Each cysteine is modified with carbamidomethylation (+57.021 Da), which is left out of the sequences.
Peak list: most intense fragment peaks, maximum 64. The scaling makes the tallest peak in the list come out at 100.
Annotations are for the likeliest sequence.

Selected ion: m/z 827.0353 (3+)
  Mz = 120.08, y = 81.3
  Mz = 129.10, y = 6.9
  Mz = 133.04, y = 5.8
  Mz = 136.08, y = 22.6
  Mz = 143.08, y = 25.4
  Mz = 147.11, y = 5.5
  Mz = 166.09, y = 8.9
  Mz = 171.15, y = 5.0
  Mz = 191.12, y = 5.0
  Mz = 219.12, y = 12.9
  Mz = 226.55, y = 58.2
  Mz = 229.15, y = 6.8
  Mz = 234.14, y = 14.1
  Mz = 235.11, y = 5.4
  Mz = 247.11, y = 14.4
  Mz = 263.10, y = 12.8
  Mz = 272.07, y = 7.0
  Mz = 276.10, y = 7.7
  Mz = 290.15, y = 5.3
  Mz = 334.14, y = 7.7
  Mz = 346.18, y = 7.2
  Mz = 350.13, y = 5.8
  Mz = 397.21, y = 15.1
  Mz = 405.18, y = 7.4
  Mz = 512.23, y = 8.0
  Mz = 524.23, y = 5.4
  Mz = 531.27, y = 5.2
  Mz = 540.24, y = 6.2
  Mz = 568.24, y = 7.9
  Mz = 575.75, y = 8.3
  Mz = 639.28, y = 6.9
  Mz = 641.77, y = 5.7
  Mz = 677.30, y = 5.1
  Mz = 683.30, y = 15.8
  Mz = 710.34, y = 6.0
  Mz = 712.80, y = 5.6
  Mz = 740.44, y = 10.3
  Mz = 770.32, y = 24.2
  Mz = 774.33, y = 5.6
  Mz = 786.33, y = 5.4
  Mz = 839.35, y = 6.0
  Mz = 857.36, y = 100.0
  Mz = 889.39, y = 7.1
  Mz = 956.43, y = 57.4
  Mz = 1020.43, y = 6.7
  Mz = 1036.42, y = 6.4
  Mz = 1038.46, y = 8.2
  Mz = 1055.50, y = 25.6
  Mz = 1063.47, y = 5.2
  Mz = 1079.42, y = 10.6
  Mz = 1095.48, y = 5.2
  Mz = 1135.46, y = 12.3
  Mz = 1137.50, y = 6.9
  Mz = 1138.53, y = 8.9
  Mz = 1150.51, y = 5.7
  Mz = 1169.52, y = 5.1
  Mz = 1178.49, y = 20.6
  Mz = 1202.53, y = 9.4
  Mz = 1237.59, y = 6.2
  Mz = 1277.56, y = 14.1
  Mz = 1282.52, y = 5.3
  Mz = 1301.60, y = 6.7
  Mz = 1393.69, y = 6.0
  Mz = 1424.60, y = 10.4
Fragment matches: 147.11 = y1 | 234.14 = y2 | 397.21 = y3 | 512.23 = y4 | 683.30 = y6 | 857.36 = y8 | 956.43 = y9 | 1055.50 = y10 | 1202.53 = y11 | 1301.60 = y12 | 1095.48 = y20++ | 143.08 = b2 | 290.15 = b3 | 405.18 = b4 | 568.24 = b5 | 639.28 = b6 | 770.32 = b7 | 1079.42 = b10 | 1178.49 = b11 | 1277.56 = b12 | 1424.60 = b13 | 712.80 = b13++ | 129.10 = y1-H2O | 839.35 = y8-H2O | 1038.46 = y10-NH3 | 1138.53 = y11-CH4SO | 1237.59 = y12-CH4SO | 1393.69 = y14-CH4SO | 1063.47 = y20-CH4SO++ | 219.12 = int VM(+15.99)-CO | 235.11 = int YA | 247.11 = int VM(+15.99) | 263.10 = int FD | 334.14 = int AFD | 346.18 = int VVM(+15.99) | 350.13 = int DYA | 120.08 = imm(F) | 136.08 = imm(Y)
Candidates: {"AAFDYAMDHGVVM(+15.99)VVSSGNDYSK": "almost certain"}
Modified residues: oxidation on M13 | Monoisotopic mass: 2478.0832 Da | Precursor mass error: +0.4 ppm | Intensity explained: 73% | Bond coverage: 17 of 22 | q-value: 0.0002 | Source protein: Peptidase S8 (CBS1_04240, A0ABX5QRB4) | Protein's organism: Fervidobacterium changbaicum | Precursor neutral mass: 2478.084 Da

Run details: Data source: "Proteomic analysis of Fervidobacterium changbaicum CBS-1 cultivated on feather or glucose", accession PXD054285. Species sampled: Fervidobacterium changbaicum. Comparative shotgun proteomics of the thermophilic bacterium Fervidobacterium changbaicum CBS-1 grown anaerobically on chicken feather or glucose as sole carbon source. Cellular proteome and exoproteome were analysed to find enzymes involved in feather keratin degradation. Sample details: strain: CBS-1; genome: CP026721. The protein sample was treated with trypsin for digestion. These spectra were measured on Orbitrap Exploris 480.